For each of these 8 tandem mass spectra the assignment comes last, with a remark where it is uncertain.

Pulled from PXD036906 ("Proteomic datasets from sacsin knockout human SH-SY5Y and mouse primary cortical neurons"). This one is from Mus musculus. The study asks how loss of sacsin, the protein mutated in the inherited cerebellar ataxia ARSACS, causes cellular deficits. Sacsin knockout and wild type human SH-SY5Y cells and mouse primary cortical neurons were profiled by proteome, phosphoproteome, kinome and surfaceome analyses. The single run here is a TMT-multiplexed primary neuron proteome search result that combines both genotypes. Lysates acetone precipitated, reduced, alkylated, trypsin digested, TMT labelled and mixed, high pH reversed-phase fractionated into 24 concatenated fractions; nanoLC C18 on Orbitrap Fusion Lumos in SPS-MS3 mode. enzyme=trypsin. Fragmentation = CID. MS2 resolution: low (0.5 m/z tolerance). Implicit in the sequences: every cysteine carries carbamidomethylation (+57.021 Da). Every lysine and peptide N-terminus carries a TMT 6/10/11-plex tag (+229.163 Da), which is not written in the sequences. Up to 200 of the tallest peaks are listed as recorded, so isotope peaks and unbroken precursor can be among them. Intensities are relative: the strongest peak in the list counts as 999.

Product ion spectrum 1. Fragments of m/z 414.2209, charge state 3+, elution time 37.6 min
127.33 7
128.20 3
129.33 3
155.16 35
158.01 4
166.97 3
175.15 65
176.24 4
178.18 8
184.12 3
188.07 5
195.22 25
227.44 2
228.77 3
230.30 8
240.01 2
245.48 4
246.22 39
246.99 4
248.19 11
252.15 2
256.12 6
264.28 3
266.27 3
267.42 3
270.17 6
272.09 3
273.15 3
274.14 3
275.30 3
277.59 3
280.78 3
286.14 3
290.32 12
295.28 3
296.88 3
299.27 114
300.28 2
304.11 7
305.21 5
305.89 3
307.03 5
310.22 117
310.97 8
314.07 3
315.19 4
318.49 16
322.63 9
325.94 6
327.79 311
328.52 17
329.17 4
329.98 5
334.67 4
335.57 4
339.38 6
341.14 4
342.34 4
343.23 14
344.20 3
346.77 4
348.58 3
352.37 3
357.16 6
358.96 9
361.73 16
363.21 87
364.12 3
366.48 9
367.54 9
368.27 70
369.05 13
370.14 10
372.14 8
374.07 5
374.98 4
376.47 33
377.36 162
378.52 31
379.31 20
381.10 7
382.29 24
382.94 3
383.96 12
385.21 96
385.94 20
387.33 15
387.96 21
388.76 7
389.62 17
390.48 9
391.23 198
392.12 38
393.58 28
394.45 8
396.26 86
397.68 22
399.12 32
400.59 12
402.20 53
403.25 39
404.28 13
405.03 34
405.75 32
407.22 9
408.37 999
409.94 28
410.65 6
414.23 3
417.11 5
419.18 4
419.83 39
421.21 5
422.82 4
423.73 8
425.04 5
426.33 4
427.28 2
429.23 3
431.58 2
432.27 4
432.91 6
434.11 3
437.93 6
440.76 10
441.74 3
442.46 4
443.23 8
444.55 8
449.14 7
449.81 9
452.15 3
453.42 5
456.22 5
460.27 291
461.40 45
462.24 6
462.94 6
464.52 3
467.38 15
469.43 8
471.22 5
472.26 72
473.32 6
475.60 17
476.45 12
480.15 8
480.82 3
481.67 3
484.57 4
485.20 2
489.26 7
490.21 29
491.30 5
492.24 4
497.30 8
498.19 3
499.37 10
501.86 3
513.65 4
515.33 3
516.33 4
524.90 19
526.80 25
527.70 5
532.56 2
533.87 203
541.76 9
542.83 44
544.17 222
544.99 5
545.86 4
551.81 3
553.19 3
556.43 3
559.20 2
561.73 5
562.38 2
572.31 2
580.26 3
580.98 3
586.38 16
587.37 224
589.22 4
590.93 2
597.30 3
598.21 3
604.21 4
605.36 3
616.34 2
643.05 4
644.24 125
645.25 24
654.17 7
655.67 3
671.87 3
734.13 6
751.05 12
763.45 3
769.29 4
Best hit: LEN[+0.9840]GHGLDR
Chance of being right: 99%
Alternative assignments: n/a
Formula: C49[13C]4H86N15[15N]O18; Monoisotopic mass: 1239.6411 Da; Precursor mass error: -0.1 ppm; Precursor neutral mass: 1239.641 Da
Explained peaks:
175.15 → y1
460.27 → y4
299.27 → y5^2+
327.79 → y6^2+
472.26 → b2
587.37 → b3
644.24 → b4
391.23 → b5^2+
419.83 → b6^2+
533.87 → b8^2+
385.21 → y7^2+ or y3-18
408.37 → precursor-18^3+
461.40 → y4 iso1
473.32 → b2 iso1
645.25 → b4 iso1

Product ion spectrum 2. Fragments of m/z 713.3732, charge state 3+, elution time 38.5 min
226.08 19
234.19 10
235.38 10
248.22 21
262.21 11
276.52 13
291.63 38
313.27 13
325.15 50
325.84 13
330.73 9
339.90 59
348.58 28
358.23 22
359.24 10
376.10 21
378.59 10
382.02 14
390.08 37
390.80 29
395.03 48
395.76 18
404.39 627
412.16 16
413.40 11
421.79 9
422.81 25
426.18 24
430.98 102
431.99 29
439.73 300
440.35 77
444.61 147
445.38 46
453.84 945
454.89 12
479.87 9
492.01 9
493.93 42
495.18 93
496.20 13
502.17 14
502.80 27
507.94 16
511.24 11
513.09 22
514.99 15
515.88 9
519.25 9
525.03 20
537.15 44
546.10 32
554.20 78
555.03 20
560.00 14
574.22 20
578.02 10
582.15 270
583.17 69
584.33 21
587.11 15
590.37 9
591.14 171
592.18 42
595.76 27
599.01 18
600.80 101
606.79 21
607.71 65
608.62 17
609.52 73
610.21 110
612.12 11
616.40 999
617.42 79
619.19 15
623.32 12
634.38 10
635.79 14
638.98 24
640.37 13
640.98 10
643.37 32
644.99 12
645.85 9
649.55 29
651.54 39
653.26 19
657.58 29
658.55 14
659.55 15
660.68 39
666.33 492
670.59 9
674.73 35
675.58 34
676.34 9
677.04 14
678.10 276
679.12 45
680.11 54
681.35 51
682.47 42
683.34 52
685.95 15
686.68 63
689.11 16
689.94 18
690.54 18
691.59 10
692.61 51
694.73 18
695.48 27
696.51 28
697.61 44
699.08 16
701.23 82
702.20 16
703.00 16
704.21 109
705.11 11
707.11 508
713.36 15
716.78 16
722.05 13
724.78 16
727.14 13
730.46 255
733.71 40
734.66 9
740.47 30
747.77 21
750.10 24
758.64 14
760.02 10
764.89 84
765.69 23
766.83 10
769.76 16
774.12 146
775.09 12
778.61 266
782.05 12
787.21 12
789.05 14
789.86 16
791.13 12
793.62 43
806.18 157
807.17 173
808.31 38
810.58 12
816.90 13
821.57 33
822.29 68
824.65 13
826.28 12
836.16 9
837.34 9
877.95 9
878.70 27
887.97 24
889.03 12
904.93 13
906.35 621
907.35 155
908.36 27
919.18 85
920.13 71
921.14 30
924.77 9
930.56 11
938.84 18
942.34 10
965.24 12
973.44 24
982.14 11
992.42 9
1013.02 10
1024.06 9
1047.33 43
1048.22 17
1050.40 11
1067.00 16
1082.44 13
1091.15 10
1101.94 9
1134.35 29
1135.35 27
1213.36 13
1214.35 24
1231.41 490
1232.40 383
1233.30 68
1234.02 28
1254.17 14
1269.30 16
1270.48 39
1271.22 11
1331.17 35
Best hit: GAHSPQVPSQLQSPMTSR via the M+1 peak
Chance of being right: 99%
Alternative assignments: n/a
Formula: C87[13C]4H150N27[15N]O29S; Monoisotopic mass: 2136.0949 Da; Precursor neutral mass: 2137.098 Da (M+1 peak)
Explained peaks:
591.14 → y5
678.10 → y6
806.18 → y7
919.18 → y8
1047.33 → y9
1134.35 → y10
1231.41 → y11
616.40 → y11^2+
778.61 → y14^2+
495.18 → b3
582.15 → b4
807.17 → b6
404.39 → b6^2+
906.35 → b7
453.84 → b7^2+
610.21 → b10^2+
666.33 → b11^2+
730.46 → b12^2+
774.12 → b13^2+
600.80 → b10-18^2+
764.89 → b13-18^2+
707.11 → precursor-18^3+
496.20 → b3 iso1
583.17 → b4 iso1
592.18 → y5 iso1
808.31 → b6 iso1
907.35 → b7 iso1
1048.22 → y9 iso1
1232.40 → y11 iso1

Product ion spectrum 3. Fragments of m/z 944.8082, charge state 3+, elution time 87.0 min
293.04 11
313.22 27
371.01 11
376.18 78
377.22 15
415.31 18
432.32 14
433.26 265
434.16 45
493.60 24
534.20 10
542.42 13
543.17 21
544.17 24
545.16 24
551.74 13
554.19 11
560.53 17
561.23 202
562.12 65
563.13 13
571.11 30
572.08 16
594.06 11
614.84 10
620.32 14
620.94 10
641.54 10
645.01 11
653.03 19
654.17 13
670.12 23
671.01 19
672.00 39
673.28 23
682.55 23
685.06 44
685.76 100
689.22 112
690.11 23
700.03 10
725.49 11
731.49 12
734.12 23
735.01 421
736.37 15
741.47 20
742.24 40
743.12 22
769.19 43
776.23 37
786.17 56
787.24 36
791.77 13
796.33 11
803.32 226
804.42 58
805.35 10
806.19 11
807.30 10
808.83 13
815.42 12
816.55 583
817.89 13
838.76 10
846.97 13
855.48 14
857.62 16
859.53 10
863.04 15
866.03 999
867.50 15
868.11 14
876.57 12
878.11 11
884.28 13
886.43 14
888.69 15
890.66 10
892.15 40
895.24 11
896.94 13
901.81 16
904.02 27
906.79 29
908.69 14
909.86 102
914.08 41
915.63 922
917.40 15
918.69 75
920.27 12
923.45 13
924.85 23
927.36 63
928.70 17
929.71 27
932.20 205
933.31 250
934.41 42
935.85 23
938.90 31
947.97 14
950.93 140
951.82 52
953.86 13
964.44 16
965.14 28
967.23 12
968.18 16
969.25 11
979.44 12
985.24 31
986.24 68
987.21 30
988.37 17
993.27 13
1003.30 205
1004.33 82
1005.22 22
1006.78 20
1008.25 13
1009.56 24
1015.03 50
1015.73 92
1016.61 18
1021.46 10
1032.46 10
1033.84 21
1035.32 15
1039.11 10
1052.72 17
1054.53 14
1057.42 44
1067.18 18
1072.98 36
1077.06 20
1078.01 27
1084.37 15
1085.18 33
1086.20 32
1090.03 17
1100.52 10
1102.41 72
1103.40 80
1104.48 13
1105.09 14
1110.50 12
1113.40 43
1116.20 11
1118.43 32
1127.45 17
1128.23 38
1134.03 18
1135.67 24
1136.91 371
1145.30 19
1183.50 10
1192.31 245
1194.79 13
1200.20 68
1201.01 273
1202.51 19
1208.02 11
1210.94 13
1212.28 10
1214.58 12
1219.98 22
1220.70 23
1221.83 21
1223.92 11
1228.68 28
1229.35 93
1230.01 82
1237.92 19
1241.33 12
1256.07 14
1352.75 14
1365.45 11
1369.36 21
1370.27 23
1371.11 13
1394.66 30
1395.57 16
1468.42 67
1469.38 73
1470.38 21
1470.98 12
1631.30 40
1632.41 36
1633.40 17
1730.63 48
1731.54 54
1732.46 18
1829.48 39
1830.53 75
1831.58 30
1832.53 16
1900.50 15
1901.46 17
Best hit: SLDW[+31.9898]NAEYEVYVVAENQQGK
Chance of being right: 80%
Alternative assignments: n/a
Precursor neutral mass: 2831.403 Da
Explained peaks:
376.18 → y1
433.26 → y2
561.23 → y3
689.22 → y4
803.32 → y5
932.20 → y6
1003.30 → y7
1102.41 → y8
1369.36 → b9
1468.42 → b10
735.01 → b10^2+
816.55 → b11^2+
1730.63 → b12
866.03 → b12^2+
915.63 → b13^2+
950.93 → b14^2+
1015.73 → b15^2+
1136.91 → b17^2+
1201.01 → b18^2+
1229.35 → b19^2+
544.17 → y3-17
377.22 → y1 iso1
434.16 → y2 iso1
562.12 → y3 iso1
690.11 → y4 iso1
804.42 → y5 iso1
1004.33 → y7 iso1
1469.38 → b10 iso1
1731.54 → b12 iso1

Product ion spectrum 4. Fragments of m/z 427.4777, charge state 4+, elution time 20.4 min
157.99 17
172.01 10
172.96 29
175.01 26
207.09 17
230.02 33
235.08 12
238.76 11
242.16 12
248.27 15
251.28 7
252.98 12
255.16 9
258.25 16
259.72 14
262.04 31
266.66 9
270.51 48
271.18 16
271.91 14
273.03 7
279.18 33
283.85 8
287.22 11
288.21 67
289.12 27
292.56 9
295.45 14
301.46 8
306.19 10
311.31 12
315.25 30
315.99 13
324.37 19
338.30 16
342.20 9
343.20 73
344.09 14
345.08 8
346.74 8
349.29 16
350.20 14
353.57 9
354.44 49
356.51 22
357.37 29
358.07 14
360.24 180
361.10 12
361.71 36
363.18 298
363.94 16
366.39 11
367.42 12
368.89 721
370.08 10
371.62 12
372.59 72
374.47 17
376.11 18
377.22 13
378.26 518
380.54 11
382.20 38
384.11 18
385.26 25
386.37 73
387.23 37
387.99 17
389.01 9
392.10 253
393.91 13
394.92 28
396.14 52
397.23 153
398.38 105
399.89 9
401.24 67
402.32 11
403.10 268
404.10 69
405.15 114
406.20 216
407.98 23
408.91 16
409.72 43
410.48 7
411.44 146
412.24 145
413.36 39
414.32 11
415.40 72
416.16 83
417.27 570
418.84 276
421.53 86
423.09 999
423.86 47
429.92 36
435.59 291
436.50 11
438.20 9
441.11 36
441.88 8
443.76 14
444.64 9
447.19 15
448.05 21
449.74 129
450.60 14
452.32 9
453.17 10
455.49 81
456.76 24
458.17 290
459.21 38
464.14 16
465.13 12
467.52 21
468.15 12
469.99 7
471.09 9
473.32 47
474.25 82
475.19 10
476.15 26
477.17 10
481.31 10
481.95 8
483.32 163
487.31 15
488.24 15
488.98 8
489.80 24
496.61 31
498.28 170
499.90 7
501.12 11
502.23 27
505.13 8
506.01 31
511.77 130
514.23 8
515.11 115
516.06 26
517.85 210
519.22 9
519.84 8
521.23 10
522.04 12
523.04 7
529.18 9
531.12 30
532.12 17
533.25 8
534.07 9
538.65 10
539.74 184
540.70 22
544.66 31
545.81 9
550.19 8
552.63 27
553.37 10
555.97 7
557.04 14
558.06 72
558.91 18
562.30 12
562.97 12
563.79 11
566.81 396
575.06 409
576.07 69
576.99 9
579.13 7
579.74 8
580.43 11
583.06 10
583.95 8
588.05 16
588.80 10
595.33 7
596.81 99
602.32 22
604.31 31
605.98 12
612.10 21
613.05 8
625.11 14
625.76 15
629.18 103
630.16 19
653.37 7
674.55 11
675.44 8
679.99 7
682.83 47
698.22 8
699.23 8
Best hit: LN[+0.9840]GNLRPHGDNNR
Chance of being right: 98%
Alternative assignments: n/a
Formula: C67[13C]4H116N25[15N]O23; Monoisotopic mass: 1705.8811 Da; Precursor mass error: +0.3 ppm; Precursor neutral mass: 1705.882 Da
Explained peaks:
175.01 → y1
403.10 → y3
575.06 → y5
356.51 → y6^2+
405.15 → y7^2+
483.32 → y8^2+
539.74 → y9^2+
360.24 → y9^3+
596.81 → y10^2+
417.27 → y11^3+
458.17 → b2
515.11 → b3
629.18 → b4
449.74 → b6^2+
498.28 → b7^2+
566.81 → b8^2+
378.26 → b8^3+
511.77 → b12^3+
474.25 → y8-18^2+
423.09 → precursor-18^4+
404.10 → y3 iso1
459.21 → b2 iso1
516.06 → b3 iso1
576.07 → y5 iso1
630.16 → b4 iso1

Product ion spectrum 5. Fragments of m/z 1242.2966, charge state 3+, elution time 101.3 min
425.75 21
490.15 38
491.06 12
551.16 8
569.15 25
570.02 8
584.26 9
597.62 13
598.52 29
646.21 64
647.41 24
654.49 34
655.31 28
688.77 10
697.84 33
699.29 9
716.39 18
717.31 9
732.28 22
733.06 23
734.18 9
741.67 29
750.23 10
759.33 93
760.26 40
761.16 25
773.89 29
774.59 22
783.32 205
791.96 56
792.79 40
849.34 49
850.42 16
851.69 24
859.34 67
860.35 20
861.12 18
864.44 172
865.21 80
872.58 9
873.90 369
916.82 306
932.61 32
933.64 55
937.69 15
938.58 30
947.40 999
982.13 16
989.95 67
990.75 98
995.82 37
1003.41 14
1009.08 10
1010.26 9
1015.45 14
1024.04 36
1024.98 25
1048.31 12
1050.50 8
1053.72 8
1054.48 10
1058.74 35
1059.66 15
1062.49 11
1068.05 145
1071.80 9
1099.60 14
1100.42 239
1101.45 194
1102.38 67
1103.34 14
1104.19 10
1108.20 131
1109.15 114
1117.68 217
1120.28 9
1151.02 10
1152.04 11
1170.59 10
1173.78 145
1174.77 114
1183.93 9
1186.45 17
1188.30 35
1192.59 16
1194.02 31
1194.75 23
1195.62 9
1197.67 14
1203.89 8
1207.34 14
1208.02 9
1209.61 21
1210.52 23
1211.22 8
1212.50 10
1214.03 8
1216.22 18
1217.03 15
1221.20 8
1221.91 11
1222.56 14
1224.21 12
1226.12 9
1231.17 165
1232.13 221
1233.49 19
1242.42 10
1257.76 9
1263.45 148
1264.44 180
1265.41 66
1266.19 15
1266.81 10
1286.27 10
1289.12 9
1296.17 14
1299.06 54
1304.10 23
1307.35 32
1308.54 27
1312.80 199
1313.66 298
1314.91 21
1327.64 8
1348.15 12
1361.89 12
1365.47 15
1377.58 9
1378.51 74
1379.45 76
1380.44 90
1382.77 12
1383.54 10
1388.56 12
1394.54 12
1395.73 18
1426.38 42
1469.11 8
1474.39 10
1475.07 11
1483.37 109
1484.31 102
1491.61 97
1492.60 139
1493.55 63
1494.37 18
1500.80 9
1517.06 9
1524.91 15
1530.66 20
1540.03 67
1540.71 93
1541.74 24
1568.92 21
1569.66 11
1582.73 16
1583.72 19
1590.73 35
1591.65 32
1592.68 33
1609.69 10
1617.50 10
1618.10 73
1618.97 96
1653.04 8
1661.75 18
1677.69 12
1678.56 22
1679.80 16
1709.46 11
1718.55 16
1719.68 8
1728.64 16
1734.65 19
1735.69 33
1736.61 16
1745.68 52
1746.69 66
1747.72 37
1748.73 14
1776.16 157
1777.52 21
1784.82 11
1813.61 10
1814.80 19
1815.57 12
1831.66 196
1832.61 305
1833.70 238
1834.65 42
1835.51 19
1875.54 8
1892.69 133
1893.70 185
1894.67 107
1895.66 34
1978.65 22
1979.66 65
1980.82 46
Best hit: FKDSEEISSTYFPGSVIDYPEDIGVSLDR via the M+1 peak
Chance of being right: 99%
Alternative assignments: n/a
Formula: C162[13C]8H257N35[15N]2O56; Monoisotopic mass: 3722.8609 Da; Precursor neutral mass: 3723.868 Da (M+1 peak)
Explained peaks:
490.15 → y4
646.21 → y6
759.33 → y7
1100.42 → y10
1263.45 → y11
1378.51 → y12
1491.61 → y13
1590.73 → y14
1831.66 → y17
916.82 → y17^2+
989.95 → y18^2+
849.34 → b3
697.84 → b8^2+
1745.68 → b11
1892.69 → b12
947.40 → b12^2+
1024.04 → b14^2+
1173.78 → b17^2+
1231.17 → b18^2+
1312.80 → b19^2+
1483.37 → b22^2+
864.44 → b11-18^2+
491.06 → y4 iso1
760.26 → y7 iso1
850.42 → b3 iso1
1101.45 → y10 iso1
1379.45 → y12 iso1
1591.65 → y14 iso1
1746.69 → b11 iso1
1893.70 → b12 iso1

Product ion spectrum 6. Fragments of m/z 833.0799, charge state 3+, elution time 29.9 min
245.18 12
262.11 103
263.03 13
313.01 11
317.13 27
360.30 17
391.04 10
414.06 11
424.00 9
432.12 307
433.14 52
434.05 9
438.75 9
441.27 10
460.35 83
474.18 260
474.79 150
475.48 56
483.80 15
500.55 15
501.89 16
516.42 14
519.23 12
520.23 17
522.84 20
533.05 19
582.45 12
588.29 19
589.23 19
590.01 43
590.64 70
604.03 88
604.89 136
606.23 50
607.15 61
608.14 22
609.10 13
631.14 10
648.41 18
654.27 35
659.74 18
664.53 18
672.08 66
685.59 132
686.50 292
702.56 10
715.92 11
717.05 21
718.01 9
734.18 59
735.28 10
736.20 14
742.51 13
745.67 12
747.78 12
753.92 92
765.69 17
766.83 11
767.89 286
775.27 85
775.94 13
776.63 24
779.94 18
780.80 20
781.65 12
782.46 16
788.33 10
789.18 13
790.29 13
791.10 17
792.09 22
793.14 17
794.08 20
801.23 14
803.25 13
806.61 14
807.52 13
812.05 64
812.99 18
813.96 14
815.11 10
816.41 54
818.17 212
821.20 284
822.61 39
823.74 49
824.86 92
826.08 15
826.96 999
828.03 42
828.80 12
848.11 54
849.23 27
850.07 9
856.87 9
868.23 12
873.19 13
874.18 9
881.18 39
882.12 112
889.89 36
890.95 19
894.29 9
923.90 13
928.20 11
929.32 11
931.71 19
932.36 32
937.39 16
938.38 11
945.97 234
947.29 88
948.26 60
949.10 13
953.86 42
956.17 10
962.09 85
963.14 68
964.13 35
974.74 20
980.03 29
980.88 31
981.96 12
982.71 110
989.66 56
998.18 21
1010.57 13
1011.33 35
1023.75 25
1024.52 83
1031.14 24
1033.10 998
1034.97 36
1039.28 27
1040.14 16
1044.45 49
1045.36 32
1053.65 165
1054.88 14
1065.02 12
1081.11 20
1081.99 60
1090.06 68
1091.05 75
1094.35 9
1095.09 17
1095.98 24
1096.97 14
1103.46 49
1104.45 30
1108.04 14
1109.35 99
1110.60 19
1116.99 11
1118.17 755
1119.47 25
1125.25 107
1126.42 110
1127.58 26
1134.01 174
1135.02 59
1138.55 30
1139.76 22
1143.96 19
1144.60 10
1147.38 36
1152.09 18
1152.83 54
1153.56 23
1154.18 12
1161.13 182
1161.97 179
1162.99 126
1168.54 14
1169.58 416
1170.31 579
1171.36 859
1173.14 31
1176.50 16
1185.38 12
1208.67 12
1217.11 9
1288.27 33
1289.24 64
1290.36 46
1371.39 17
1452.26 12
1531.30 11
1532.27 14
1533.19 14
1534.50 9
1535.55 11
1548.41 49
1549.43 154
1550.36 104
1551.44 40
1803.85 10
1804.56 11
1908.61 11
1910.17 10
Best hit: SDTGKPYYYN[+0.9840]NQSQESR via the M+1 peak
Chance of being right: 60%
Alternative assignments: SDTGKPYYYNN[+0.9840]QSQESR via the M+1 peak, probability 30%
Precursor neutral mass: 2496.218 Da (M+1 peak)
Explained peaks (top candidate):
262.11 → y2
606.23 → y5
734.18 → y6
1126.42 → y9
1549.43 → y12
775.27 → y12^2+
953.86 → y13^2+
982.71 → y14^2+
1033.10 → y15^2+
317.13 → b1
432.12 → b2
947.29 → b5
474.18 → b5^2+
685.59 → b8^2+
767.89 → b9^2+
824.86 → b10^2+
882.12 → b11^2+
945.97 → b12^2+
989.66 → b13^2+
1053.65 → b14^2+
1118.17 → b15^2+
826.96 → precursor-18^3+
433.14 → b2 iso1
735.28 → y6 iso1
948.26 → b5 iso1
1127.58 → y9 iso1
1550.36 → y12 iso1

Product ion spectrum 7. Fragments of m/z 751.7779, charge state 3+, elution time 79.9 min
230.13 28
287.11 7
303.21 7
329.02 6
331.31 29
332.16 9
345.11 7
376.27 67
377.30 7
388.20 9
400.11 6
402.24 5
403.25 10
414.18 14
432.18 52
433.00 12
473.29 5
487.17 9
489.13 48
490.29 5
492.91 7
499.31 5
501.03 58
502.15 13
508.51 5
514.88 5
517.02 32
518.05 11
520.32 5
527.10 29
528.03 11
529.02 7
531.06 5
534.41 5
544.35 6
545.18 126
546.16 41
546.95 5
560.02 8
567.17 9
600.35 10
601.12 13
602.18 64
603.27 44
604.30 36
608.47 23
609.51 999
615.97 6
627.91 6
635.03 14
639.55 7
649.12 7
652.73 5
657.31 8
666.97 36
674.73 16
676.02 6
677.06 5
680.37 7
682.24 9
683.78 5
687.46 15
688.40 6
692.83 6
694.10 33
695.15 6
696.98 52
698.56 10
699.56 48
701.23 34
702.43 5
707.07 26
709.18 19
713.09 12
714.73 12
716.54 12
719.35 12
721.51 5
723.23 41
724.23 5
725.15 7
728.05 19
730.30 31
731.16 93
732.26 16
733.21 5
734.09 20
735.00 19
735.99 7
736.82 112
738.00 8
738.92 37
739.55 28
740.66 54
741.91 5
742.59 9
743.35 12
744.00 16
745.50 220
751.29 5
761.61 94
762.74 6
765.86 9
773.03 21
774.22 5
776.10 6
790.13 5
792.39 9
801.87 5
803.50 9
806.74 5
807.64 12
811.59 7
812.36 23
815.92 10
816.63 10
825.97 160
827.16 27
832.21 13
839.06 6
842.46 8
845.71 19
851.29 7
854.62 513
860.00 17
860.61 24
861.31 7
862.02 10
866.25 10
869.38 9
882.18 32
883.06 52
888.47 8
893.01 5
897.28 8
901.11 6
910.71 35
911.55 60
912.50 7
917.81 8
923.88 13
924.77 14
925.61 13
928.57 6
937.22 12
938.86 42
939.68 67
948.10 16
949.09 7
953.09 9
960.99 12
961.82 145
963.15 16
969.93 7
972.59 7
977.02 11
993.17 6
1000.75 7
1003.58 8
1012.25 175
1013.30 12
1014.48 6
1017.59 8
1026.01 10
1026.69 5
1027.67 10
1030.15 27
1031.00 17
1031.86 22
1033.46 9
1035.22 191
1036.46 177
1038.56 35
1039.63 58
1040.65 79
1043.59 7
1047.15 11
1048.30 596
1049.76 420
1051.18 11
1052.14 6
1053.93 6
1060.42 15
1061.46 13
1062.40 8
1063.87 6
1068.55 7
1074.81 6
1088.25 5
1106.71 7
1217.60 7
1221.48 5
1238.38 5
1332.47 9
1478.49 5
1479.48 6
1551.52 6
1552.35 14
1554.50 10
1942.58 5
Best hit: TTLPMFDKEELLK via the M+1 peak
Chance of being right: 99%
Alternative assignments: n/a
Formula: C95[13C]12H177N18[15N]3O28S; Monoisotopic mass: 2251.3106 Da; Precursor neutral mass: 2252.312 Da (M+1 peak)
Explained peaks:
376.27 → y1
489.13 → y2
602.18 → y3
731.16 → y4
609.51 → y6^2+
666.97 → y7^2+
854.62 → y10^2+
910.71 → y11^2+
961.82 → y12^2+
432.18 → b2
545.18 → b3
1035.22 → b7
696.98 → b8^2+
761.61 → b9^2+
825.97 → b10^2+
882.18 → b11^2+
938.86 → b12^2+
527.10 → b3-18
745.50 → precursor-18^3+
377.30 → y1 iso1
433.00 → b2 iso1
490.29 → y2 iso1
528.03 → b3-18 iso1
546.16 → b3 iso1
732.26 → y4 iso1

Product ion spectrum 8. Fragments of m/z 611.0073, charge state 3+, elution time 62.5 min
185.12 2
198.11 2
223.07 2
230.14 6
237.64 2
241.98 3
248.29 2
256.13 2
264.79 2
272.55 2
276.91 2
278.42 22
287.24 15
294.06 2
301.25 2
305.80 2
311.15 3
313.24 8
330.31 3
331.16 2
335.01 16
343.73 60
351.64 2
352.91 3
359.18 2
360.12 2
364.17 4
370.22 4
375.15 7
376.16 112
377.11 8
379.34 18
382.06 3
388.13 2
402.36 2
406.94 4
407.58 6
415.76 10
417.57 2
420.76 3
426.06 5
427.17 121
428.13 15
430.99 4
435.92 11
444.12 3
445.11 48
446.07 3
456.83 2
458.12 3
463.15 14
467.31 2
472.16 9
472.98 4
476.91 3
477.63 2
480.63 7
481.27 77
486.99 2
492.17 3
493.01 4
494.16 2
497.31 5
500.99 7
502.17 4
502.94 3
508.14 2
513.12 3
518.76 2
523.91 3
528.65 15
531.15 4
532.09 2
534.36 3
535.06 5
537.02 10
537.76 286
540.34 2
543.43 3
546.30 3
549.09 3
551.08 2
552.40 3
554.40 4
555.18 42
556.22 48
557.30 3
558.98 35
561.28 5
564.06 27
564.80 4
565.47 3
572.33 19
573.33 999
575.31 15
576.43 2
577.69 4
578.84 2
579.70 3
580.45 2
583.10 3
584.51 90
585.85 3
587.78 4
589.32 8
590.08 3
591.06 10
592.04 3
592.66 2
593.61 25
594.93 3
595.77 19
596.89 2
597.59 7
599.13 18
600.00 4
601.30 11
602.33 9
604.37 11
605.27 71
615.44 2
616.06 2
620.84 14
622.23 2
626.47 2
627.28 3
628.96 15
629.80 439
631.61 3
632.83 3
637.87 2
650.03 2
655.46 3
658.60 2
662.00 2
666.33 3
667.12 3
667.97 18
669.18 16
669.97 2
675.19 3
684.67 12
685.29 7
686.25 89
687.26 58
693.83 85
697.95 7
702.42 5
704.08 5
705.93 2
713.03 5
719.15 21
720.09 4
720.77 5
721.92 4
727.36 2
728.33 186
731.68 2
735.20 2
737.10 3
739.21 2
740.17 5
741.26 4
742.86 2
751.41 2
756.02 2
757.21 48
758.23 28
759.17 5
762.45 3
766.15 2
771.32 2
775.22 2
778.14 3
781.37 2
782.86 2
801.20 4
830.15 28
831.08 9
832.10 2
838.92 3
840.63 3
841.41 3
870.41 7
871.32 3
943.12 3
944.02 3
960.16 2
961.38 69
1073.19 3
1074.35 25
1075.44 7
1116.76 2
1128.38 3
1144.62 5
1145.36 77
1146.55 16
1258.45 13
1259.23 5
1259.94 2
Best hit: EVDEQMLAIQS[-18.0106]K
Chance of being right: 90%
Alternative assignments: n/a
Formula: C74[13C]8H137N17[15N]2O25S; Monoisotopic mass: 1829.9963 Da; Precursor mass error: +2.1 ppm; Precursor neutral mass: 1830.000 Da
Explained peaks:
376.16 → y1
445.11 → y2
686.25 → y4
343.73 → y4^2+
757.21 → y5
830.15 → b5
961.38 → b6
481.27 → b6^2+
1074.35 → b7
537.76 → b7^2+
1145.36 → b8
693.83 → b10^2+
728.33 → b11^2+
564.06 → b8-18^2+
719.15 → b11-18^2+
427.17 → y2-18 or y6-17^2+
573.33 → y3 or b8^2+
629.80 → y9^2+ or b9^2+
377.11 → y1 iso1
446.07 → y2 iso1
758.23 → y5 iso1
831.08 → b5 iso1
1075.44 → b7 iso1
1146.55 → b8 iso1